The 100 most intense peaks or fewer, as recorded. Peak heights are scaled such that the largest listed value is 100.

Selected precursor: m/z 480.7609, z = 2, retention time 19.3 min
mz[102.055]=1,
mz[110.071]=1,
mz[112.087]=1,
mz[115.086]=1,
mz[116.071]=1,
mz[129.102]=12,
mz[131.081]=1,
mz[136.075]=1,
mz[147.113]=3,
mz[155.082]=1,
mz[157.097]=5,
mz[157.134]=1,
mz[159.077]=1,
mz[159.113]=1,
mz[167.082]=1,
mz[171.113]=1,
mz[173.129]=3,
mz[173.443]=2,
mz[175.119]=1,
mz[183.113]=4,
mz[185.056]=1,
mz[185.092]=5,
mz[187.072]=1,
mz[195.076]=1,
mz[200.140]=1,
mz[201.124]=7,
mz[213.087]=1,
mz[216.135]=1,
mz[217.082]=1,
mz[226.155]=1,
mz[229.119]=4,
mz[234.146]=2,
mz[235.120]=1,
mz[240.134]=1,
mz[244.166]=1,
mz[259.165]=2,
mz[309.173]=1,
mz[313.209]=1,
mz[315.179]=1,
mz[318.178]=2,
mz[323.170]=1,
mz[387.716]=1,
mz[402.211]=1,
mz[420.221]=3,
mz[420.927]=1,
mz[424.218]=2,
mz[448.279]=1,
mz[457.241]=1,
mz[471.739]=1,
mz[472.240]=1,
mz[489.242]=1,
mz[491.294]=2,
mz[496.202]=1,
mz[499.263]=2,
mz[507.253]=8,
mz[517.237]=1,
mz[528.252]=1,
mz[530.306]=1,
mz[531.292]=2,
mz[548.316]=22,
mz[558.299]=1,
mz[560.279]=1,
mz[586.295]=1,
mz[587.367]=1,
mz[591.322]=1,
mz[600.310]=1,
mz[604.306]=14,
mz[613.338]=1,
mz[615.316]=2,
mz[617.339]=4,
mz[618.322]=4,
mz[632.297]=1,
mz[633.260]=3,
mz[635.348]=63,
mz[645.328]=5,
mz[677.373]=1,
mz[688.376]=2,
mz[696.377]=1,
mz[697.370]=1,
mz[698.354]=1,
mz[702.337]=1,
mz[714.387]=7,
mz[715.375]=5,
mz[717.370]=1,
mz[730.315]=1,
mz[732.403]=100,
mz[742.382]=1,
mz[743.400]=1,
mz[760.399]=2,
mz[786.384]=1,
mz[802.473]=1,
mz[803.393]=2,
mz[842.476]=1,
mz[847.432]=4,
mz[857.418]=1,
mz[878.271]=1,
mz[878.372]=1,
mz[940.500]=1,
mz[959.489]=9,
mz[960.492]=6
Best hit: IDPSGTRSK [high]
Mods: none
Theoretical neutral mass: 959.5036 Da
Intensity explained: 73%
Backbone bonds with an ion: 7 of 8
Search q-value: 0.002
Taxon: Homo sapiens
Peak identities: 732.403 y7, 635.348 y6, 548.316 y5, 129.102 y1-H2O, 201.124 a2, 714.387 y7-H2O, 715.375 y7-NH3, 157.097 internal PS-CO, 185.092 internal PS, 847.432 y8, 229.119 b2, 618.322 y6-NH3, 617.339 y6-H2O, 147.113 y1, 424.218 y8++, 499.263 internal PSGTR, 318.178 y6++, 531.292 y5-NH3, 491.294 y4, 234.146 y2, 159.077 internal GT, 402.211 internal SGTR, 586.295 internal PSGTRS, 213.087 internal DP, 530.306 y5-H2O, 309.173 y6-H2O++, 216.135 y2-H2O, 131.081 internal GT-CO, 112.087 immonium R-NH3, 167.082 internal PS-H2O, 315.179 internal GTR

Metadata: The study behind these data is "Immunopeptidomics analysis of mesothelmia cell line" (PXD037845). The specimen is from Homo sapiens. No enzymatic digestion preceded the measurement of these peptides. MS/MS acquired on Orbitrap Fusion.